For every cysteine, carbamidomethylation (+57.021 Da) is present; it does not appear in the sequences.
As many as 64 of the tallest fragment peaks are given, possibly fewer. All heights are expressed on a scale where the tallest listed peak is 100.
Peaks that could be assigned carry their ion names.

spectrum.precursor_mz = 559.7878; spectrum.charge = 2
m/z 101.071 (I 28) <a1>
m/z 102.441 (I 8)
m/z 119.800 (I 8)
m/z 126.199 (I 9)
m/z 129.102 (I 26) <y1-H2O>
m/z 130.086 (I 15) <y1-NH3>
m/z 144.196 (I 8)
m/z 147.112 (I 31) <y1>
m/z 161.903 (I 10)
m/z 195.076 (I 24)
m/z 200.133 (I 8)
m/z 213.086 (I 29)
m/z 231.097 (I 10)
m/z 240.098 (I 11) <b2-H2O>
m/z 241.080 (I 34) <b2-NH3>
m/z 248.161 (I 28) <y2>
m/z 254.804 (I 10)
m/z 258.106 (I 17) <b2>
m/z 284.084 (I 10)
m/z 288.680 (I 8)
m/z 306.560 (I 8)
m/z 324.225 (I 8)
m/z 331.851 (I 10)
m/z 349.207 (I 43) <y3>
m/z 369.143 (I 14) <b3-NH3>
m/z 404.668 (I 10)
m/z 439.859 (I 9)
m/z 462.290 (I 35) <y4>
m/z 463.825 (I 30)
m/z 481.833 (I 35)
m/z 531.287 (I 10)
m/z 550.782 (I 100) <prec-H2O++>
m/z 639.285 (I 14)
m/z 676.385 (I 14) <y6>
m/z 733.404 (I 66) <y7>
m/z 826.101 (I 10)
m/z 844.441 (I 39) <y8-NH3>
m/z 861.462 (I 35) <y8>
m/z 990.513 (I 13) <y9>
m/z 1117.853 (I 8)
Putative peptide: QEQGDVLTTK
Estimated probability: 0.99
Competing matches: none
Chemical formula: C46H79N13O19 | Calculated mass: 1117.5615 Da | Mass error: -0.4 ppm | Explained intensity: 65% | Neutral mass: 1117.561 Da

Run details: The biological source of the sample is Homo sapiens. Peptides were generated by digestion with trypsin. MS2 fragmentation method: HCD.